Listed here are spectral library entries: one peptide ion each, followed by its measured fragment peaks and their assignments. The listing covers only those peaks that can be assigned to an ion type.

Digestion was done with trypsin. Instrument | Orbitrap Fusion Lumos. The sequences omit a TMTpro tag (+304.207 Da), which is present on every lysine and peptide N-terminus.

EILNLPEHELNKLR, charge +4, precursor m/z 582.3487
110.071|5 (H immonium)
175.119|5 (y1)
228.134|5 (internal LN)
305.214|4 (cleaved tag)
405.249|10 (y7(3+))
434.256|34 (b1)
474.319|8 (y5(2+))
480.614|17 (y9(3+))
519.346|7 (a2)
538.840|13 (y6(2+))
547.340|63 (b2)
607.370|36 (y7(2+))
660.424|42 (b3)
662.884|4 (y8-18(2+))
671.891|18 (y8(2+))
711.906|5 (y9-17(2+))
720.417|100 (y9(2+))
746.472|8 (a4)
774.467|58 (b4)
776.958|8 (y10(2+))
833.982|5 (y11(2+))
887.549|8 (b5)
Match confidence: firm, 99%